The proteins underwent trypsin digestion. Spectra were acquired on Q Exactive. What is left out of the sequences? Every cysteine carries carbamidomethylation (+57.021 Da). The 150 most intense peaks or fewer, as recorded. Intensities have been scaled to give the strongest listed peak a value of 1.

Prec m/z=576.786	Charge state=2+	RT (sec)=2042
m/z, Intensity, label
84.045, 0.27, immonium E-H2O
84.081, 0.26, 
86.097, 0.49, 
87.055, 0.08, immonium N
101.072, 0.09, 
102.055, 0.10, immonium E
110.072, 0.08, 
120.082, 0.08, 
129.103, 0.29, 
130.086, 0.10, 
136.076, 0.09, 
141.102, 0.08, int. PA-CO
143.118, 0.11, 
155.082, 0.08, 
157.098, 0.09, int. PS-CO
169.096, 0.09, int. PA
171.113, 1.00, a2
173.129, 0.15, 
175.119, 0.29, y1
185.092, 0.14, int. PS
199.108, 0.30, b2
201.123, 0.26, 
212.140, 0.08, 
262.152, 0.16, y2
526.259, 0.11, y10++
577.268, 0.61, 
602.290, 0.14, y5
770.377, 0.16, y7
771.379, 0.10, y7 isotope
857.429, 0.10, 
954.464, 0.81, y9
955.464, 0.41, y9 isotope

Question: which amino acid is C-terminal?
R, that is, arginine.

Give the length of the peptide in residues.
Number of residues: 11.

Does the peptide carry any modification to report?
No, none to report.

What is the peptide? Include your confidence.
1. TPPSPAPNESR - 99%

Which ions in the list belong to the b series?
b2.

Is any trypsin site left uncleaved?
Zero missed sites.

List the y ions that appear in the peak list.
y1, y2, y5, y7, y9 and y10.

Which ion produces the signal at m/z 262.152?
m/z 262.152 corresponds to y2, i.e. the last 2 residues (SR), charge 1+.